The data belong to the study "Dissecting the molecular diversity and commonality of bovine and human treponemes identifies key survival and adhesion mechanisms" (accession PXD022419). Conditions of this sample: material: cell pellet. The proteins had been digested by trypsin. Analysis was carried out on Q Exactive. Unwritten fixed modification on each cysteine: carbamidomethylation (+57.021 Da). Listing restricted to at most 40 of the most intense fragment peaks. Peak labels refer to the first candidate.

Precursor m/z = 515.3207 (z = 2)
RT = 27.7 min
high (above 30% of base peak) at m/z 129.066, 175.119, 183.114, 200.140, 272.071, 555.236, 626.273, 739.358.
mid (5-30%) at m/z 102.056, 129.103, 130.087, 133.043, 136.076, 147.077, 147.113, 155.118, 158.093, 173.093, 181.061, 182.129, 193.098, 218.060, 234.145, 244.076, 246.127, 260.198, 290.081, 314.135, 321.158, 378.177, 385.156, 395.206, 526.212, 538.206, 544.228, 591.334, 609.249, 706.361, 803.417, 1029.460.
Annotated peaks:
y1 +K: 147.113
y2 +S: 234.145
y1-18: 129.103
y1-17: 130.087
imm E: 102.056
Rank 1: VNKLEVLSK, very likely
Modified residues: none
Molecular formula: C46H84N12O14
Calculated mass: 1028.6230 Da
Error: +3.7 ppm
Bonds covered: 2 of 8
Measured neutral mass: 1028.627 Da
Order not shown by the fragments: V1-L7
Probably co-isolated: ECLACGYR/2 at m/z 514.72, with y1 175.119, b2 290.081, y3 395.206, y4 555.236, y5 626.273, y6 739.358